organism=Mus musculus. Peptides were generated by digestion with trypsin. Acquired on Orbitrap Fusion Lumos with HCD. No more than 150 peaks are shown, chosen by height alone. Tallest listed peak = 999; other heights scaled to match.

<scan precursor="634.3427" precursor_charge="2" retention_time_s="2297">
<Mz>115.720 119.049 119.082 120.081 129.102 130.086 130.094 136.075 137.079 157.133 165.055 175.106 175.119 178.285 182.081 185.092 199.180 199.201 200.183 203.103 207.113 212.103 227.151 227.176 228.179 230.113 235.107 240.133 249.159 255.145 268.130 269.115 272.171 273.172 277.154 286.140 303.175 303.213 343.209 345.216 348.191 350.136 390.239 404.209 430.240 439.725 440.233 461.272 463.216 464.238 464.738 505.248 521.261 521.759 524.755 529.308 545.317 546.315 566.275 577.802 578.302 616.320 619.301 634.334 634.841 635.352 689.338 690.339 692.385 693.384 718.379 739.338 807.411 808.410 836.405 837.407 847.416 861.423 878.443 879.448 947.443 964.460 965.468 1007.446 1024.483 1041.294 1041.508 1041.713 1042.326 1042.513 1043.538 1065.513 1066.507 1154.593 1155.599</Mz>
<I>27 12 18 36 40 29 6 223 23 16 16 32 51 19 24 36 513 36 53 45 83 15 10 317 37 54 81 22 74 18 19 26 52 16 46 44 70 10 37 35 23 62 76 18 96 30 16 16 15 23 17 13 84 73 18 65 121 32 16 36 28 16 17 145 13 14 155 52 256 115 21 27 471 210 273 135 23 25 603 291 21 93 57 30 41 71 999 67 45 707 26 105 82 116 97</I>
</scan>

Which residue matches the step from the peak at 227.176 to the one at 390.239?
The step is 163.063; tyrosine (Y) has residue mass 163.063 and matches it.

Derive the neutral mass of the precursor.
Evaluating 2 × (m/z − 1.00728) gives 1266.671 Da.

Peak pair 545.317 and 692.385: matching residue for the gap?
Gap 147.068: phenylalanine (F), residue mass 147.068.

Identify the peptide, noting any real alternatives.
ILYADFK[+114.0429]QR, 99%

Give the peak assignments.
F immonium (120.081), Y immonium (136.075), Y immonium isotope (137.079), y1 (175.119), a2 (199.180), a2 isotope (200.183), int(YA-CO) (207.113), b2 (227.176), b2 isotope (228.179), int(YA) (235.107), int(LY-CO) (249.159), int(LY) (277.154), y2 (303.175), int(LYA) (348.191), int(YAD) (350.136), b3 (390.239), y5++ (404.209), y6++ (439.725), b4 (461.272), int(LYAD) (463.216), y7++ (521.261), y7++ isotope (521.759), y3 (545.317), y8++ (577.802), y8++ isotope (578.302), y4 (692.385), y4 isotope (693.384), y5 (807.411), y5 isotope (808.410), y6-NH3 (861.423), y6 (878.443), y6 isotope (879.448), y7-NH3 (1024.483), y7 (1041.508), y7 isotope (1042.513), y8 (1154.593), y8 isotope (1155.599)

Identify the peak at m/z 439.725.
You are looking at y6++ at m/z 439.725, which corresponds to the last 6 residues (ADFKQR), charge 2+.

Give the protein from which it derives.
Myosin-2 (Myh2, G3UW82), residues 720 to 728 (other genes whose proteins hold it: 3).

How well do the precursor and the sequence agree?
The calculated m/z equals 634.3433; accordingly, the error equals -1.0 ppm.

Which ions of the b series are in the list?
b2, b3 and b4.